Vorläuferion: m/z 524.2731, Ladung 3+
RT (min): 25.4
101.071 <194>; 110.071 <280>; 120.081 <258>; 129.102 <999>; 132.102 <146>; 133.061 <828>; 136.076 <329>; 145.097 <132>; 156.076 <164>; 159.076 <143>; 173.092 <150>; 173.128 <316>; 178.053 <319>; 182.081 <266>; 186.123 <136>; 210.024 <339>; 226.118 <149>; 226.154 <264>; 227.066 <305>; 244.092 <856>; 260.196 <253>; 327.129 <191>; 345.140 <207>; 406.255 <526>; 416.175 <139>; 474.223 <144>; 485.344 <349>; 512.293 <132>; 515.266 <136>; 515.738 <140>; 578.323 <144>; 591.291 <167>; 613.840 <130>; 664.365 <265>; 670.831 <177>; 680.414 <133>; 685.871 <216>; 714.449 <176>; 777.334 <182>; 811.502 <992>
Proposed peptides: {"DQTADQTPGATPKKL": "confident"}
Modifications: none
Formula: C66H111N19O25
Calculated mass: 1569.7999 Da
Mass error: -1.5 ppm
Share of listed intensity explained: 50%
Bonds covered: 8 of 14
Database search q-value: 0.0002
Source protein: Splicing factor 3B subunit 1 (SF3B1, O75533)
Location: 201-215
Precursor neutral mass: 1569.797 Da
Residues whose order the peaks leave open: D1-Q2, D5-T7, G9-T11, P12-K13
Matched peaks:
m/z 132.102: y1
m/z 260.196: y2
m/z 485.344: y4
m/z 714.449: y7
m/z 811.502: y8
m/z 406.255: y8 2+
m/z 578.323: y11 2+
m/z 613.840: y12 2+
m/z 664.365: y13 2+
m/z 244.092: b2
m/z 345.140: b3
m/z 416.175: b4
m/z 512.293: y10-NH3 2+
m/z 227.066: b2-NH3
m/z 327.129: b3-H2O
m/z 145.097: int TA-CO
m/z 173.092: int TA
m/z 226.118: int PGA
m/z 226.154: int PK
m/z 101.071: Q immonium

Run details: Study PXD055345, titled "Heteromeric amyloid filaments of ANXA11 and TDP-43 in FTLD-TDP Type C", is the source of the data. Species sampled: Homo sapiens. Sample details: material: prefrontal cortex, sarkosyl-insoluble filament extract; clinical group: FTLD-TDP type C; extract: sarkosyl-insoluble, chymotrypsin digest; fraction: 1. The protease used was chymotrypsin. Fragmentation: HCD; instrument: Q Exactive Plus.